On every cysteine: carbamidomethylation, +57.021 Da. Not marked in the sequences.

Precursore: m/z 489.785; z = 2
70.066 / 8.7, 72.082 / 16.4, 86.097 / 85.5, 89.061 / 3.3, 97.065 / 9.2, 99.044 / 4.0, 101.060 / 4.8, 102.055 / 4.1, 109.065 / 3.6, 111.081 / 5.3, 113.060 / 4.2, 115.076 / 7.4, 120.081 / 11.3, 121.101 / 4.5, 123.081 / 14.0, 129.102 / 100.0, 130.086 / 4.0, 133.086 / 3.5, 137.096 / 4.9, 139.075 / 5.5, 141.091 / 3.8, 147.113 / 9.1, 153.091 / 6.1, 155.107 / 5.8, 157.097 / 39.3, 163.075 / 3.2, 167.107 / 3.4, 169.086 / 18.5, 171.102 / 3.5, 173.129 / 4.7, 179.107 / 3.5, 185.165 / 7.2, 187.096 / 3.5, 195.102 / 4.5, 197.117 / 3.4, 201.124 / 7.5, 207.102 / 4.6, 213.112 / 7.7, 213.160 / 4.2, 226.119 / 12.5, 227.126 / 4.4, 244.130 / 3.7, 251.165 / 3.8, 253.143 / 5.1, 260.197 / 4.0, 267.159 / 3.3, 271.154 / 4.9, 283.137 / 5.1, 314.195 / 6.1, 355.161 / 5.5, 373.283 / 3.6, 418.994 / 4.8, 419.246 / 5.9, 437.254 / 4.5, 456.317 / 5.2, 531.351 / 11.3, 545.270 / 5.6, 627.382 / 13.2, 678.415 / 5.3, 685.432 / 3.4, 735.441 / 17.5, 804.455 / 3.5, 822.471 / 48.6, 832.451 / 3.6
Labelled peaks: 147.113 [y1], 260.197 [y2], 373.283 [y3], 531.351 [y5], 678.415 [y6], 735.441 [y7], 822.471 [y8], 157.097 [b1], 244.130 [b2], 832.451 [b8], 130.086 [y1-17], 456.317 [y4-18], 804.455 [y8-18], 226.119 [b2-18], 283.137 [b3-18], 129.102 [a1], 86.097 [imm(L/I)], 120.081 [imm(F)]
Call: [Carbamyl]-ISGFGTLLK
P(correct): 0.99
PTMs: carbamylation on the N-terminus
Chemical formula: C45H75N11O13
Monoisotopic mass: 977.5546 Da
Bond coverage: 7 of 8
Precursor neutral mass: 977.555 Da
Stretches of unproven order: G5-T6

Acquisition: Species: Homo sapiens. Sample details: strain: U2OS; treatment: hydroxyurea; time: 2 h; extract: His10-SUMO-2 conjugate purification (denaturing). Proteolytic enzyme: trypsin. Peptide fragmentation: HCD.